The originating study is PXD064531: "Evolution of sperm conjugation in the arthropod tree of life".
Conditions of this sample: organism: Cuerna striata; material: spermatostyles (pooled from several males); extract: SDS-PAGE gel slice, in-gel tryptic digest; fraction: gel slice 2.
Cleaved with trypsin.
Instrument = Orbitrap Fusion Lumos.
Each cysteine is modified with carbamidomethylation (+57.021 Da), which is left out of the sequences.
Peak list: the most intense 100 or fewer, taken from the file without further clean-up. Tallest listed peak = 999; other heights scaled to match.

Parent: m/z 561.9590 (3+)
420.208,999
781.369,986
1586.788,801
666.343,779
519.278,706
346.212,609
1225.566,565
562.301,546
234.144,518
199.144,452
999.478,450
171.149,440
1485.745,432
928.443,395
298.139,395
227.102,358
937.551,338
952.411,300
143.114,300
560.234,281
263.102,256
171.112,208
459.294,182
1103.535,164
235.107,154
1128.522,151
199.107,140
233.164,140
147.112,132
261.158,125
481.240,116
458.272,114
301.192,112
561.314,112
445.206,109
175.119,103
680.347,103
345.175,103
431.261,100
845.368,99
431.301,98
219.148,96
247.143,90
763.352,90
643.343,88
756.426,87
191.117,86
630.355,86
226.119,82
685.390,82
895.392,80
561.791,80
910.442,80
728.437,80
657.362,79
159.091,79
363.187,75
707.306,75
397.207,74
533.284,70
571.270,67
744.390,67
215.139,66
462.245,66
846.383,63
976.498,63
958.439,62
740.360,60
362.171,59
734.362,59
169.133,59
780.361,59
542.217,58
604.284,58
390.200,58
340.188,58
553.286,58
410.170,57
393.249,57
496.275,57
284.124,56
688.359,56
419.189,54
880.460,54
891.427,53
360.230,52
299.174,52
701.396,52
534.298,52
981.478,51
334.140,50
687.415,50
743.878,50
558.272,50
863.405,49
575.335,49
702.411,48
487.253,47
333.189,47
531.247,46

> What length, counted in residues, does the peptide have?
A total of 15 residues.

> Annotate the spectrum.
147.112 (y1), 171.149 (a2), 199.107 (int. PE-CO), 199.144 (b2), 219.148 (int. VF-CO), 227.102 (int. PE), 233.164 (int. FL-CO), 234.144 (y2), 235.107 (int. FD-CO), 247.143 (int. VF), 261.158 (int. FL), 263.102 (int. FD), 298.139 (int. PEA), 334.140 (int. AFD), 340.188 (int. LPE), 345.175 (y3-H2O), 346.212 (b3), 360.230 (int. VFL), 362.171 (int. DFV), 363.187 (y3), 410.170 (int. FDF), 419.189 (int. DFVG), 420.208 (y4), 431.301 (a4), 445.206 (int. PEAF), 459.294 (b4), 487.253 (int. FLPE), 519.278 (y5), 560.234 (int. PEAFD), 604.284 (y11-H2O^2), 666.343 (y6), 685.390 (b6), 707.306 (int. PEAFDF), 728.437 (a7), 734.362 (y13-H2O^2), 756.426 (b7), 763.352 (y7-H2O), 781.369 (y7), 928.443 (y8), 981.478 (y9-H2O), 999.478 (y9), 1128.522 (y10), 1225.566 (y11)

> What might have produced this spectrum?
VVFLPEAFDFVGESK - 0.99

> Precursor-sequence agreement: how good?
Theoretical m/z = 561.9591, thus error = -0.2 ppm.

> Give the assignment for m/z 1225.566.
Ion y11 is the peak at m/z 1225.566: the last 11 residues (PEAFDFVGESK), charge 1+.